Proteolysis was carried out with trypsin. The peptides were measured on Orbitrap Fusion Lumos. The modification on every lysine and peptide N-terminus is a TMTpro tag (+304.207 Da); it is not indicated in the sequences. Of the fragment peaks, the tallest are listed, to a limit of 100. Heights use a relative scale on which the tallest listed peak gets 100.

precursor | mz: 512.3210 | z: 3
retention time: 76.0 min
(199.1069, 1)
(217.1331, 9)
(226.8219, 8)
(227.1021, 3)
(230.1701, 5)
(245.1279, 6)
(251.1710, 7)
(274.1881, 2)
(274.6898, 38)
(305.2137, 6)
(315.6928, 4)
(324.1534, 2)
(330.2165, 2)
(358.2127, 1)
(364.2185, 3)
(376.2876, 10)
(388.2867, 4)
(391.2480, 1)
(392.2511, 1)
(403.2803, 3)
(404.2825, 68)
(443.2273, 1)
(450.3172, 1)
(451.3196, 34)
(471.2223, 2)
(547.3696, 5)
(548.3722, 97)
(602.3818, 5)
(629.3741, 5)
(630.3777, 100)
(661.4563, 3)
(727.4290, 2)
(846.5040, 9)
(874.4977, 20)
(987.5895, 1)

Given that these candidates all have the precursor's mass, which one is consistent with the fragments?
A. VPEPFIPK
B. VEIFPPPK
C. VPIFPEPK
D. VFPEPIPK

Option A, VPEPFIPK. Matched b and y fragment ions: 9 for A, 5 for B, 5 for C and 7 for D.

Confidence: 99%
Peak annotations:
* 199.1069 = int. PE-CO
* 217.1331 = int. PF-CO
* 227.1021 = int. PE
* 245.1279 = int. PF
* 274.6898 = y2²⁺
* 305.2137 = tag ion
* 324.1534 = int. PEP
* 358.2127 = int. PFI
* 376.2876 = a1
* 404.2825 = b1
* 451.3196 = y1
* 471.2223 = int. PEPF
* 548.3722 = y2
* 602.3818 = a3
* 630.3777 = b3
* 661.4563 = y3
* 727.4290 = b4
* 846.5040 = a5
* 874.4977 = b5
* 987.5895 = b6